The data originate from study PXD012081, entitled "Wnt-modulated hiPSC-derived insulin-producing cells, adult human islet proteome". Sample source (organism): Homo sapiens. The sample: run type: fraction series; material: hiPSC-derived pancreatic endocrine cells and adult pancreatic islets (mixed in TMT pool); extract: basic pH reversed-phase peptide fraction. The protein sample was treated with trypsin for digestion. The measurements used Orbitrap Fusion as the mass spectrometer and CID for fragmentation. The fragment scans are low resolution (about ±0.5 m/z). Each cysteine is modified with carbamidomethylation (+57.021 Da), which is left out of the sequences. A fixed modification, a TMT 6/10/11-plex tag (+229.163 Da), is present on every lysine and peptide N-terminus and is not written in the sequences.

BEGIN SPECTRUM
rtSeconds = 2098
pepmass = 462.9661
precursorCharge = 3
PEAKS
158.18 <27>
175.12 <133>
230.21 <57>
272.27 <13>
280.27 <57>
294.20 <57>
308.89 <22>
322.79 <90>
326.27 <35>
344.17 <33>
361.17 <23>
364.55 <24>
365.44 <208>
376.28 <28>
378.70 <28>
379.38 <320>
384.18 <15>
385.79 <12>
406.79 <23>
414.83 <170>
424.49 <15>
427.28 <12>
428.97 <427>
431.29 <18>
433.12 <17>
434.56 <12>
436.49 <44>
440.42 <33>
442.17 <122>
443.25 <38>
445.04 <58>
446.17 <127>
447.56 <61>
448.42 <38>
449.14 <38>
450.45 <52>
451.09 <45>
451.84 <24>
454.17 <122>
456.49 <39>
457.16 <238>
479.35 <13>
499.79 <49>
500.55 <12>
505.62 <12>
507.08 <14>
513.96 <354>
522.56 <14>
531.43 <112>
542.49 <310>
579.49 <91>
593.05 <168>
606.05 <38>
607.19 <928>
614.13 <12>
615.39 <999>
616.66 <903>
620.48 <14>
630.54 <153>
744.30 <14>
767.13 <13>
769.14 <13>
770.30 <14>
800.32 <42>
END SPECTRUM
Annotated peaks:
y1 175.12
y3 361.17
y5 531.43
y6 630.54
b2++ 322.79
b3++ 379.38
b4++ 428.97
b6++ 513.96
b7++ 542.49
b8++ 607.19
y1-NH3 158.18
a2 616.66
p-H2O+++ 457.16
Best hit: KGLVAVGER
Estimated probability: 0.99
Formula: C56[13C]8H113N15[15N]2O16; Precursor mass error: +0.3 ppm; Matched intensity: 55%; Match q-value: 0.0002; Organism: Homo sapiens